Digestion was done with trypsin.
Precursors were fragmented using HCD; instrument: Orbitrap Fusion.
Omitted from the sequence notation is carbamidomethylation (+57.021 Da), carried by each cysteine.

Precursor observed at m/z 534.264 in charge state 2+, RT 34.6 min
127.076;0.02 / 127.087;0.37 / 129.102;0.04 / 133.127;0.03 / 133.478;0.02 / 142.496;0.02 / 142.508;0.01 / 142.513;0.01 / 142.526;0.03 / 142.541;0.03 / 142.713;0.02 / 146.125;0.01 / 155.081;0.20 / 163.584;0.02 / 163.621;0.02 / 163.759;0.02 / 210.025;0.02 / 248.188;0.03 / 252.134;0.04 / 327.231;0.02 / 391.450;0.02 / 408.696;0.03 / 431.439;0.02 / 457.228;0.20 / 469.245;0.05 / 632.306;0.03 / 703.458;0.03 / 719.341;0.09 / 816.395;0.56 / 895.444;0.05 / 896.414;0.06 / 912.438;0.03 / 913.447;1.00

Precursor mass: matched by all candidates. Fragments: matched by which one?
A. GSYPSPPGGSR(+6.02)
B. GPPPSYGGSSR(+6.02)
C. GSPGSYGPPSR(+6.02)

GPPPSYGGSSR(+6.02), option B. Ion types: b and y; matched: 0 for A, 9 for B and 0 for C.

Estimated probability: 0.99
Assigned peaks: 127.087 is a_2, 155.081 is b_2, 252.134 is b_3, 408.696 is y_8^2, 457.228 is y_9^2, 469.245 is y_5, 632.306 is y_6, 719.341 is y_7, 816.395 is y_8, 895.444 is y_9-H2O, 896.414 is y_9-NH3, 913.447 is y_9